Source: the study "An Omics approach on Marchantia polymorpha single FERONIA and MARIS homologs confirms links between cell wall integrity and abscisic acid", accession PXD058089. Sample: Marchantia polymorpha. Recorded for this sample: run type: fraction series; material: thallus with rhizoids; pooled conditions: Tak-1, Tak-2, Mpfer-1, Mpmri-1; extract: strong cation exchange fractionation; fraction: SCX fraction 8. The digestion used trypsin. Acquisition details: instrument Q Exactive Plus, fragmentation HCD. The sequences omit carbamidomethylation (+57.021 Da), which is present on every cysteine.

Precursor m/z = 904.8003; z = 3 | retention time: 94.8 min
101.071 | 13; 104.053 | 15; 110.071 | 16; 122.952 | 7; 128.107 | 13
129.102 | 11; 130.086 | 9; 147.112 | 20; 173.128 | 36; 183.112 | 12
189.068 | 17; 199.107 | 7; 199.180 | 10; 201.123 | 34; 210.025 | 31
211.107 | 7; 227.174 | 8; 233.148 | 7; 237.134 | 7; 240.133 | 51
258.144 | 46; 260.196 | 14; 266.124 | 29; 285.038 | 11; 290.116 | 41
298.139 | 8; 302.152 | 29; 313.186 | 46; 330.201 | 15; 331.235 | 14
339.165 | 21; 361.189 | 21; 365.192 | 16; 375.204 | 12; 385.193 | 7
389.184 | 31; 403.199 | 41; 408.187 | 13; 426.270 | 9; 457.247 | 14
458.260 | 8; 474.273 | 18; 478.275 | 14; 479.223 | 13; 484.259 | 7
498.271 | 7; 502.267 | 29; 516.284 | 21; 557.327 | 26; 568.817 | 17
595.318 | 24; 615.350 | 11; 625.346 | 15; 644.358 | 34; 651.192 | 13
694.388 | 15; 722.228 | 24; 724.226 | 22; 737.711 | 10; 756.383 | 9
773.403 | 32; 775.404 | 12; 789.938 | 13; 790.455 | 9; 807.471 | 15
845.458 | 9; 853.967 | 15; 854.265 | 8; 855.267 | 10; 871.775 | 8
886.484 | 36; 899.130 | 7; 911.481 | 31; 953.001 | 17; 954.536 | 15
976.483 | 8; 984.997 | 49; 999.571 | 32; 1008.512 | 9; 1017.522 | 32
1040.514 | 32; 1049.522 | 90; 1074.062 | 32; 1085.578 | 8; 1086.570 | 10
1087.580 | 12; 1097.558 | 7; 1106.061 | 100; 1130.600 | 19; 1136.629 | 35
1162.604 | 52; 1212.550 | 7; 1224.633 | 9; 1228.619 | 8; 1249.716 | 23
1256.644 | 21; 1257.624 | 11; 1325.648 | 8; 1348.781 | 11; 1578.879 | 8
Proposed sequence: VTGMLLEM[Oxidation]DQTEVLHLIESPEALK, probability 99%
Calculated mass: 2711.3762 Da
Mass error: +1.1 ppm
Share of listed intensity explained: 69%
Bonds covered: 21 of 23
Observed mass: 2711.379 Da
Residues whose order the peaks leave open: T11-E12, P20-E21
Ions assigned: {"1106.06": "y19(2+)", "1049.52": "y18(2+)", "1162.60": "y20(2+)", "240.13": "b3-H2O", "985.00": "y17(2+)", "258.14": "b3", "403.20": "internal-TGML", "290.12": "internal-TGM", "886.48": "y8", "173.13": "a2", "1136.63": "y10", "644.36": "y6", "201.12": "b2", "1017.52": "y18-CH4SO(2+)", "1040.51": "y18-H2O(2+)", "999.57": "y9", "1074.06": "y19-CH4SO(2+)", "773.40": "y7", "911.48": "y16(2+)", "389.18": "b4", "302.15": "internal-GML", "502.27": "b5", "557.33": "y5", "1249.72": "y11", "1256.64": "y22(2+)", "361.19": "a4", "147.11": "y1", "1130.60": "y20-CH4SO(2+)", "474.27": "a5", "189.07": "internal-GM", "953.00": "y17-CH4SO(2+)", "568.82": "y10(2+)", "110.07": "immonium H", "853.97": "y15(2+)", "104.05": "immonium M", "260.20": "y2", "331.24": "y3", "789.94": "y14(2+)", "101.07": "immonium Q", "183.11": "b2-H2O", "1348.78": "y12", "615.35": "b6", "129.10": "y1-H2O", "199.18": "internal-LL-CO", "1224.63": "y22-CH4SO(2+)", "756.38": "y7-NH3", "845.46": "y15-NH3(2+)", "130.09": "y1-NH3", "1578.88": "y14", "976.48": "y17-NH3(2+)", "871.78": "y23(3+)", "298.14": "internal-PEA", "227.17": "internal-LL", "1097.56": "y19-NH3(2+)", "484.26": "b5-H2O"}